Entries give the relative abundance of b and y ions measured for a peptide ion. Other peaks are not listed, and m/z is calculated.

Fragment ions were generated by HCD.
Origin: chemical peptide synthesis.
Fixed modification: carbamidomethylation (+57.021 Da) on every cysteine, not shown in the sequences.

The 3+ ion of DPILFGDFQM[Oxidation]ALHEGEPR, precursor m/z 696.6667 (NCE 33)
175.119 = 13 y(1)
213.087 = 52 b(2)
272.172 = 100 y(2)
326.171 = 96 b(3)
362.672 = 4 y(6)++
401.214 = 3 y(3)
439.255 = 39 b(4)
454.733 = 2 y(8)++
458.236 = 29 y(4)
528.251 = 4 y(9)++
586.324 = 9 b(5)
587.278 = 32 y(5)
592.280 = 3 y(10)++
665.814 = 18 y(11)++
723.328 = 7 y(12)++
724.337 = 61 y(6)
751.838 = 45 y(13)++
825.372 = 57 y(14)++
837.421 = 25 y(7)
881.914 = 29 y(15)++
908.458 = 38 y(8)
938.457 = 6 y(16)++
1055.494 = 14 y(9)
1183.552 = 4 y(10)

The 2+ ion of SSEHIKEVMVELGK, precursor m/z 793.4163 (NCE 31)
147.113 = 31 y(1)
204.134 = 80 y(2)
317.218 = 68 y(3)
441.173 = 100 b(4)
446.261 = 34 y(4)
455.735 = 4 b(8)++
521.255 = 8 b(9)++
545.329 = 17 y(5)
554.257 = 80 b(5)
570.790 = 12 b(10)++
635.311 = 25 b(11)++
641.863 = 57 y(11)++
676.370 = 17 y(6)
682.352 = 10 b(6)
691.853 = 13 b(12)++
706.384 = 21 y(12)++
749.900 = 10 y(13)++
775.438 = 15 y(7)
811.394 = 11 b(7)
904.481 = 34 y(8)
910.463 = 31 b(8)
1032.576 = 97 y(9)
1041.503 = 23 b(9)
1140.572 = 28 b(10)
1145.660 = 36 y(10)
1269.614 = 48 b(11)
1282.719 = 8 y(11)
1382.698 = 25 b(12)
1439.720 = 9 b(13)

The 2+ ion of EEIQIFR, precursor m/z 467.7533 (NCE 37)
175.119 = 54 y(1)
259.092 = 26 b(2)
322.187 = 61 y(2)
403.232 = 4 y(6)++
435.271 = 77 y(3)
563.330 = 100 y(4)
676.414 = 57 y(5)
805.457 = 6 y(6)

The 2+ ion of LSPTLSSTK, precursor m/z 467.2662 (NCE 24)
147.113 = 1 y(1)
201.123 = 13 b(2)
248.160 = 1 y(2)
318.682 = 1 y(6)++
335.193 = 1 y(3)
367.208 = 100 y(7)++
399.224 = 1 b(4)
410.724 = 4 y(8)++
422.225 = 2 y(4)
535.309 = 3 y(5)
636.356 = 4 y(6)
733.409 = 30 y(7)
820.441 = 4 y(8)

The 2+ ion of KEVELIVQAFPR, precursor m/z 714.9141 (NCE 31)
175.119 = 6 y(1)
258.145 = 21 b(2)
272.172 = 24 y(2)
357.213 = 28 b(3)
419.240 = 14 y(3)
486.256 = 15 b(4)
490.277 = 22 y(4)
599.340 = 27 b(5)
618.336 = 43 y(5)
712.424 = 22 b(6)
717.404 = 97 y(6)
811.492 = 9 b(7)
830.488 = 97 y(7)
939.551 = 3 b(8)
943.572 = 77 y(8)
1010.588 = 5 b(9)
1072.615 = 86 y(9)
1157.656 = 6 b(10)
1171.683 = 100 y(10)
1300.726 = 56 y(11)

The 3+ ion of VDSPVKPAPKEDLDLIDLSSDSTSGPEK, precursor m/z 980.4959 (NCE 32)
147.113 = 22 y(1)
187.108 = 17 y(3)++
215.103 = 30 b(2)
302.135 = 18 b(3)
373.208 = 27 y(3)
430.230 = 31 y(4)
498.256 = 39 b(5)
517.262 = 40 y(5)
626.351 = 21 b(6)
705.341 = 43 y(7)
746.388 = 48 b(14)++
794.441 = 29 b(8)
802.930 = 33 b(15)++
820.368 = 40 y(8)
896.428 = 46 y(17)++
907.400 = 57 y(9)
916.986 = 29 b(17)++
994.432 = 90 y(10)
1107.516 = 40 y(11)
1222.543 = 100 y(12)
1335.627 = 54 y(13)

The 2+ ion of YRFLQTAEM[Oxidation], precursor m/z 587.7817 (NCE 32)
166.053 = 100 y(1)
295.096 = 23 y(2)
320.172 = 9 b(2)
354.695 = 2 b(5)++
366.133 = 9 y(3)
405.219 = 4 b(6)++
440.737 = 1 b(7)++
467.181 = 6 y(4)
467.240 = 5 b(3)
505.259 = 1 b(8)++
506.250 = 1 y(8)++
580.324 = 16 b(4)
595.239 = 1 y(5)
708.383 = 33 b(5)
809.430 = 21 b(6)
855.392 = 1 y(7)
880.468 = 36 b(7)
1009.510 = 39 b(8)
1011.493 = 1 y(8)

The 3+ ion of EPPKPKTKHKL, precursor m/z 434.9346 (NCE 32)
132.102 = 20 y(1)
260.197 = 27 y(2)
397.256 = 30 y(3)
426.277 = 75 y(7)++
490.324 = 30 y(8)++
525.351 = 13 y(4)
538.851 = 69 y(9)++
586.351 = 68 b(10)++
587.377 = 17 y(10)++
626.398 = 21 y(5)
851.546 = 100 y(7)

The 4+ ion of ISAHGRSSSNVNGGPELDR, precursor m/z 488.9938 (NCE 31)
175.119 = 32 y(1)
201.123 = 11 b(2)
290.146 = 13 y(2)
315.166 = 76 y(5)++
343.677 = 4 y(6)++
403.230 = 40 y(3)
409.219 = 4 b(4)
423.209 = 13 b(13)+++
442.217 = 3 b(14)+++
442.223 = 3 b(9)++
499.244 = 100 b(10)++
532.273 = 55 y(4)
548.778 = 46 b(11)++
555.276 = 26 b(17)+++
605.800 = 9 b(12)++
629.325 = 68 y(5)
634.311 = 11 b(13)++
662.821 = 17 b(14)++
686.347 = 11 y(6)
743.368 = 25 y(7)
744.363 = 3 y(14)++
857.411 = 3 y(8)
997.481 = 13 b(10)

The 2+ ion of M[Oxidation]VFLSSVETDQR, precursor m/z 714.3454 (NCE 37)
175.119 = 24 y(1)
247.111 = 47 b(2)
303.178 = 100 y(2)
394.180 = 60 b(3)
418.204 = 4 y(3)
519.252 = 17 y(4)
648.295 = 16 y(5)
747.363 = 8 y(6)
834.395 = 23 y(7)
921.427 = 65 y(8)
1034.511 = 38 y(9)
1181.580 = 48 y(10)
1280.648 = 4 y(11)

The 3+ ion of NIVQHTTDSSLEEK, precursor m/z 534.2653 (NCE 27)
147.113 = 3 y(1)
203.103 = 1 y(3)++
228.134 = 23 b(2)
259.645 = 1 y(4)++
276.155 = 6 y(2)
296.664 = 1 b(5)++
303.161 = 1 y(5)++
327.203 = 2 b(3)
346.677 = 1 y(6)++
347.188 = 1 b(6)++
397.711 = 1 b(7)++
404.190 = 1 y(7)++
405.198 = 2 y(3)
454.714 = 1 y(8)++
505.238 = 1 y(9)++
518.282 = 3 y(4)
573.767 = 29 y(10)++
592.320 = 1 b(5)
605.314 = 3 y(5)
637.797 = 9 y(11)++
663.320 = 1 b(12)++
687.331 = 100 y(12)++
727.842 = 1 b(13)++
743.873 = 6 y(13)++
794.416 = 1 b(7)
807.373 = 5 y(7)
908.421 = 5 y(8)
909.442 = 2 b(8)
1009.468 = 7 y(9)
1083.506 = 1 b(10)
1146.527 = 7 y(10)

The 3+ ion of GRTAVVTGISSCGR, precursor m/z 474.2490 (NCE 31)
158.092 = 1 b(3)++
175.119 = 10 y(1)
232.140 = 4 y(2)
240.105 = 1 y(4)++
243.145 = 1 b(5)++
283.621 = 1 y(5)++
315.178 = 1 b(3)
340.163 = 1 y(6)++
343.203 = 2 b(7)++
371.714 = 1 b(8)++
386.215 = 5 b(4)
392.171 = 11 y(3)
479.203 = 24 y(4)
485.283 = 37 b(5)
566.235 = 100 y(5)
584.352 = 26 b(6)
679.319 = 17 y(6)
685.399 = 7 b(7)
736.341 = 29 y(7)
742.421 = 49 b(8)
837.388 = 14 y(8)
855.505 = 4 b(9)

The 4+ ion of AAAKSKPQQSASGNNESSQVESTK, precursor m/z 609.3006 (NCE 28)
147.113 = 4 y(1)
248.160 = 4 y(2)
335.193 = 15 y(3)
389.701 = 7 y(7)++
433.217 = 5 y(8)++
464.235 = 20 y(4)
480.911 = 32 b(15)+++
523.925 = 37 b(16)+++
534.793 = 12 b(11)++
552.936 = 12 b(17)+++
554.759 = 5 y(10)++
563.304 = 27 y(5)
578.309 = 18 b(12)++
606.820 = 19 b(13)++
663.842 = 66 b(14)++
691.362 = 18 y(6)
720.863 = 68 b(15)++
778.394 = 51 y(7)
785.384 = 17 b(16)++
865.426 = 100 y(8)
994.469 = 9 y(9)

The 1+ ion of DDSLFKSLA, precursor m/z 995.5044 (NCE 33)
203.139 = 2 y(2)
231.061 = 17 b(2)
290.171 = 2 y(3)
318.093 = 100 b(3)
418.266 = 56 y(4)
431.177 = 61 b(4)
565.334 = 21 y(5)
578.246 = 28 b(5)
706.341 = 6 b(6)
793.373 = 48 b(7)
880.477 = 2 y(8)
906.457 = 11 b(8)